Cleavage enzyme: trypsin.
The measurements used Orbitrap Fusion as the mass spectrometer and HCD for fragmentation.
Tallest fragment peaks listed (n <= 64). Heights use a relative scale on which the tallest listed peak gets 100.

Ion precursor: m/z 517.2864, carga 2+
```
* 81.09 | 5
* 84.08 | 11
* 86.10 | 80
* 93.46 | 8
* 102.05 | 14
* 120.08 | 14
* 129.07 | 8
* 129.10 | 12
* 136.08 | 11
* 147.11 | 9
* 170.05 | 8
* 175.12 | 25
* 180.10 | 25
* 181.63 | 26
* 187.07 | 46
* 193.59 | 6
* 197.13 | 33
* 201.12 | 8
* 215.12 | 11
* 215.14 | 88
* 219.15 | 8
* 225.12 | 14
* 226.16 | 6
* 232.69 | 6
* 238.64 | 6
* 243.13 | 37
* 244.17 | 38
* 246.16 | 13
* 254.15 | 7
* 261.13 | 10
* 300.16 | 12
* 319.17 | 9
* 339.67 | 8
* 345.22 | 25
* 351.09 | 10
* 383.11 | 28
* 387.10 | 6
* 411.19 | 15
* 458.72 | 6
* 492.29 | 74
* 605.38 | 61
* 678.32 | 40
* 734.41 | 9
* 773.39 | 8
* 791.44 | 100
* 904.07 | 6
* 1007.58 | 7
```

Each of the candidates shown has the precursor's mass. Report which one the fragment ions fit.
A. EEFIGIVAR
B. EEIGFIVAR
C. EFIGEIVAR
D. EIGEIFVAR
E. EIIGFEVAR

D
b and y ions matched: 3 for A, 4 for B, 3 for C, 8 for D and 5 for E.

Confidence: almost certain, 99%
Peaks accounted for: 175.12 [y1]; 246.16 [y2]; 345.22 [y3]; 492.29 [y4]; 605.38 [y5]; 791.44 [y7]; 243.13 [b2]; 300.16 [b3]; 225.12 [b2-H2O]; 411.19 [b4-H2O]; 102.05 [a1]; 215.14 [a2]; 187.07 [internal GE]; 86.10 [L/I immonium]; 120.08 [F immonium]